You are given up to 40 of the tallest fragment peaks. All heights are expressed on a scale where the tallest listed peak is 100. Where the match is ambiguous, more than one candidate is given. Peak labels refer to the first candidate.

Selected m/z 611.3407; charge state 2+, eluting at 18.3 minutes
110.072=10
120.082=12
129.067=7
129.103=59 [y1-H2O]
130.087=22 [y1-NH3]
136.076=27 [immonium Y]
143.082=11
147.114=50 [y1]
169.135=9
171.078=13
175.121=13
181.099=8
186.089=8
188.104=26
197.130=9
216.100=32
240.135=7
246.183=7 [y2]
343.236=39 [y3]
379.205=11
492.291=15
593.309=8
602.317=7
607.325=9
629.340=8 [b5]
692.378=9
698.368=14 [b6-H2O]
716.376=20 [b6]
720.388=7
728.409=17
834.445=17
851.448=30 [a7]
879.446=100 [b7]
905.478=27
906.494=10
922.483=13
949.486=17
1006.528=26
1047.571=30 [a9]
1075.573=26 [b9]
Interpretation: IRDIMSYPVK
Posterior probability: 99%
Other candidates: none close
Modified residues: none | Chemical formula: C55H92N14O15S | Calculated mass: 1220.6587 Da | Mass error: +6.6 ppm | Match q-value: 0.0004 | Protein match: Alanine-tRNA ligase (DEACI_2567, A0A8S0Y3H2) | Protein positions: 309-318 | Organism: Acididesulfobacillus acetoxydans | Neutral mass: 1220.667 Da | Order taken from the database: I1-M5

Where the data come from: Taxon: Acididesulfobacillus acetoxydans. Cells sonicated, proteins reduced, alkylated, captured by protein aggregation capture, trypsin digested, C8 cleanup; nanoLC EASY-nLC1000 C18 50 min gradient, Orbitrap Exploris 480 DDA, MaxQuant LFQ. The sample: strain: DSM 29876; material: cells; medium: anoxic basal medium with glycerol and yeast extract; time: mid-exponential phase; treatment: nitrate as electron acceptor (20 mM nitrate). Peptides were generated by digestion with trypsin. Acquisition: HCD on Orbitrap Exploris 480.